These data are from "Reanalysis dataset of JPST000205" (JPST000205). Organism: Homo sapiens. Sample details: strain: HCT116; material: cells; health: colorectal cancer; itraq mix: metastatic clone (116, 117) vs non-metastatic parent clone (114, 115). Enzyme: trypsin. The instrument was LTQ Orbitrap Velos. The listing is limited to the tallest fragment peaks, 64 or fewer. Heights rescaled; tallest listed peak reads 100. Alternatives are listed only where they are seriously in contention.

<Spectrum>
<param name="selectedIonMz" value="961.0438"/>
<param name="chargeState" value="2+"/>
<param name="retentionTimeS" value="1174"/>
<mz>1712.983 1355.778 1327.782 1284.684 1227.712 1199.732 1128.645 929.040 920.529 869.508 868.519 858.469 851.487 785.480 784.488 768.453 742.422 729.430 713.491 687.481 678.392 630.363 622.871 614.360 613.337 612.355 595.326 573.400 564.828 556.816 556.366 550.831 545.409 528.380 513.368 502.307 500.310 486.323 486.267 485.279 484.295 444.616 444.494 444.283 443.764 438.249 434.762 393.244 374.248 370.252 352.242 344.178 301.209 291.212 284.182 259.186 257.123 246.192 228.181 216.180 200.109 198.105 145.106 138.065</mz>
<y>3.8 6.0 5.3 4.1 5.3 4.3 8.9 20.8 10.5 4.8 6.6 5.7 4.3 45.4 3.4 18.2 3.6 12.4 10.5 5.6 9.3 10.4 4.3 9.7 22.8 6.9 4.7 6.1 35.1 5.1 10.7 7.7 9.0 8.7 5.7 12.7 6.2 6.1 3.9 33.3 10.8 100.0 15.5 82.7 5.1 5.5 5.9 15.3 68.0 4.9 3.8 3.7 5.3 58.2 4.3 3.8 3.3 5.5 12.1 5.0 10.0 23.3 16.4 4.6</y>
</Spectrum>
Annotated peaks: 145.106 (tag ion), 291.212 (y1), 301.209 (b1), 344.178 (internal TIE), 374.248 (y2-CH4SO), 438.249 (y2), 485.279 (internal K[+144.1021]PD), 500.310 (b6++), 502.307 (y3-CH4SO), 545.409 (a2), 556.366 (b2-NH3), 564.828 (b7++), 573.400 (b2), 614.360 (b8++), 630.363 (y4-CH4SO), 678.392 (b9++), 729.430 (y5-CH4SO), 742.422 (b10++), 768.453 (b4-NH3), 785.480 (b4), 858.469 (y6-CH4SO), 868.519 (b5-H2O), 869.508 (b5-NH3), 929.040 (p-CH4SO++), 1128.645 (b7), 1199.732 (a8), 1227.712 (b8), 1284.684 (y10-CH4SO), 1327.782 (a9), 1355.778 (b9)
Sequences that fit: {"[+144.1021]-RK[+144.1021]PDTIEVQQM[+15.9949]K[+144.1021]": "confident, 99%"}
Mods: an iTRAQ 4-plex tag on the N-terminus, an iTRAQ 4-plex tag on K2, oxidation on M11 and an iTRAQ 4-plex tag on K12 | Explained intensity: 51% | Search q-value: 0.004 | Precursor neutral mass: 1920.073 Da | Order not fixed by the main ion series: P3-D4, T5-I6